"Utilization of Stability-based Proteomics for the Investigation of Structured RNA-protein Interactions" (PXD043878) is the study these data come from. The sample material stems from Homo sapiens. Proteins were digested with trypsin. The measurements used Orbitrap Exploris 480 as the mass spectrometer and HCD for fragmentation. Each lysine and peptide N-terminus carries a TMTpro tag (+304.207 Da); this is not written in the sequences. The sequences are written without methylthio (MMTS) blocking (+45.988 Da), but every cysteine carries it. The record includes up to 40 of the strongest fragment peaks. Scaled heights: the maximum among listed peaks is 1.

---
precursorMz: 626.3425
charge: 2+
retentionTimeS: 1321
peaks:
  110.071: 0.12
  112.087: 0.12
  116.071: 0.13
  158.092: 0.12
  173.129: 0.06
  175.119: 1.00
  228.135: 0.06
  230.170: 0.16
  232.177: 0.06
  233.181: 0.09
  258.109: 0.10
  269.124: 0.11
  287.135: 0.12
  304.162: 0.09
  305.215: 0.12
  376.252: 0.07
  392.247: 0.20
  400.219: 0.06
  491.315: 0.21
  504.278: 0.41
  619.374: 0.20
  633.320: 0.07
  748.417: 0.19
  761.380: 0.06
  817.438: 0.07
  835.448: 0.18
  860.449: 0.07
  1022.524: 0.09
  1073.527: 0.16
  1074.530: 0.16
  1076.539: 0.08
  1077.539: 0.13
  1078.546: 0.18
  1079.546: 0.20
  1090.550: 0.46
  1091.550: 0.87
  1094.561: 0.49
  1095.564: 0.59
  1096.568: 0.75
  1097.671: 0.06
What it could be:
- SVQESLER - confident
Calculated mass: 1250.6791 Da
Precursor error: -6.9 ppm
Intensity explained: 39%
Bond coverage: 7 of 7
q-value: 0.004
Cleavage: one end was not made by the enzyme
Peak labels: y(1) +R 175.119, y(2) +E 304.162, y(4) +SL 504.278, y(5) +E 633.320, y(6) +Q 761.380, y(7) +V 860.449, b(1) +S 392.247, b(2) +V 491.315, b(3) +Q 619.374, b(4) +E 748.417, b(5) +S 835.448, y(1)-NH3 158.092, y(2)-NH3 287.135, y(3)-NH3 400.219, b(5)-H2O 817.438, Imm-R-NH3 112.087, tag ion 305.215